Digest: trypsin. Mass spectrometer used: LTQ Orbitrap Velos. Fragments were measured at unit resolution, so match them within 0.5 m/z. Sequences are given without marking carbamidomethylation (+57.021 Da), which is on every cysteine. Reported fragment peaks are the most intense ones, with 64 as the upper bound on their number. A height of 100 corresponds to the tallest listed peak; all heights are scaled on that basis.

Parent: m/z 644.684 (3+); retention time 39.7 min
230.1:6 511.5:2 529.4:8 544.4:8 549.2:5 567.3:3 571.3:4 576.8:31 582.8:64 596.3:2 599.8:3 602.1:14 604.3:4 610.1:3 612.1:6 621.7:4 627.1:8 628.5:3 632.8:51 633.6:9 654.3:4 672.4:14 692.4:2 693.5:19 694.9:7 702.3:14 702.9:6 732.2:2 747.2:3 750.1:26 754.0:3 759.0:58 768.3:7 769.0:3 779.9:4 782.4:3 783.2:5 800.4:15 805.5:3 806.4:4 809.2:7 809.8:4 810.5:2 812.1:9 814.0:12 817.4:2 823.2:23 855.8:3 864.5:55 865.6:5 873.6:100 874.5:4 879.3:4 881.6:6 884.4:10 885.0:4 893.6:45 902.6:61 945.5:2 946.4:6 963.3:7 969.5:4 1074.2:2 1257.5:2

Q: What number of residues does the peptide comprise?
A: Number of residues: 15.

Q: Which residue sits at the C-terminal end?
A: K (lysine).

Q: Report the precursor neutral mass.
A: Mass (neutral) 1931.030 Da, computed as (m/z − 1.00728) × 3.

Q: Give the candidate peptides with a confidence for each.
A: SVTKIYNYYKKFSYK
Estimated confidence: secure, 99%

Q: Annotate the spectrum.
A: 529.4 b5; 544.4 y4; 582.8 y13^3; 654.3 y5-H2O; 672.4 y5; 692.4 b6; 693.5 y10-H2O^2; 694.9 b11^2; 702.3 y10^2; 750.1 y11-H2O^2; 759.0 y11^2; 768.3 b12^2; 782.4 y6-H2O; 800.4 y6; 806.4 b7; 812.1 b13^2; 814.0 y12-H2O^2; 823.2 y12^2; 864.5 y13-H2O^2; 873.6 y13^2; 884.4 b14-H2O^2; 893.6 b14^2; 969.5 b8